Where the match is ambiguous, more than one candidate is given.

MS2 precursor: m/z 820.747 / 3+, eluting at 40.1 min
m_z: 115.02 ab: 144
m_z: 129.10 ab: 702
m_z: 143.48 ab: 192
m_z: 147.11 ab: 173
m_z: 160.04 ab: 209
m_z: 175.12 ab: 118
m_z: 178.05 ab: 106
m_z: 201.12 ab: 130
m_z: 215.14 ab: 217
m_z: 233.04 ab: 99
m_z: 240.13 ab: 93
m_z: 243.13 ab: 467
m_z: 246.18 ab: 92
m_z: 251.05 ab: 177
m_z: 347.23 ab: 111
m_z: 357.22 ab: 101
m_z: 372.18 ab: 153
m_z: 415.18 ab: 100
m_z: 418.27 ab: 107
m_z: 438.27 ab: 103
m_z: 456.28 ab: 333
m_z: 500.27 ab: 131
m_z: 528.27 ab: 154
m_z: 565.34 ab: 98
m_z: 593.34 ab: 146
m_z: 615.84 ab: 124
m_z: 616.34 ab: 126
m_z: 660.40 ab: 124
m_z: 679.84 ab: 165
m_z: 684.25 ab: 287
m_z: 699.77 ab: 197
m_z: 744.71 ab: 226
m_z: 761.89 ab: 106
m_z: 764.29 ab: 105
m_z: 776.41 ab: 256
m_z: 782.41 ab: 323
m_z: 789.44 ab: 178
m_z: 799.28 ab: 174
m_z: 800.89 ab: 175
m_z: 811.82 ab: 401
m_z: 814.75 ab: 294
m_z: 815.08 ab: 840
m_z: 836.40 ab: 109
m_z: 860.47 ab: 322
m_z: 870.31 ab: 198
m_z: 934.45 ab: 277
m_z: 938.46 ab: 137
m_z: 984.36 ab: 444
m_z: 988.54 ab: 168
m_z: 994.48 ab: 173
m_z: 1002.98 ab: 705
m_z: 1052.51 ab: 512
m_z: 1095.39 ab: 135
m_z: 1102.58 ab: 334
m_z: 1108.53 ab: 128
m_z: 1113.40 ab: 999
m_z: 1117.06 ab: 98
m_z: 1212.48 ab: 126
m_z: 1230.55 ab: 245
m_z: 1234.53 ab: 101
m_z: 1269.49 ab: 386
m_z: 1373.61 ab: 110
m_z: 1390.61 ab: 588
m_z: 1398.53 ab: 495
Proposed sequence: DLKVHSEEYEKNQAEIEATVK
Confidence: 0.99
Modified residues: none
Molecular formula: C106H170N28O39
Monoisotopic mass: 2459.2180 Da
Explained intensity: 56%
Bonds covered: 16 of 20
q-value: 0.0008
Precursor neutral mass: 2459.219 Da
Peak assignments: 147.11: y1, 246.18: y2, 347.23: y3, 418.27: y4, 660.40: y6, 789.44: y7, 860.47: y8, 988.54: y9, 1102.58: y10, 615.84: y11++, 761.89: y13++, 934.45: y16++, 1002.98: y17++, 1052.51: y18++, 744.71: y19+++, 782.41: y20+++, 357.22: b3, 456.28: b4, 593.34: b5, 938.46: b8, 1230.55: b10, 679.84: b11++, 800.89: b13++, 836.40: b14++, 129.10: y1-H2O, 994.48: y17-NH3++, 438.27: b4-H2O, 201.12: a2, 565.34: a5, 814.75: precursor-H2O+++, 815.08: precursor-NH3+++, 215.14: int. EI-CO, 243.13: int. EI, 372.18: int. EIE, 616.34: y11++ 13C

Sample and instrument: The sample comes from Caenorhabditis elegans. Recorded for this sample: treatment: BS3 cross-linking; dose: 0.5 mM BS3; extract: in-gel trypsin digest of cross-linked bands. The peptides result from digestion with trypsin. The peptides were measured on Orbitrap Ascend.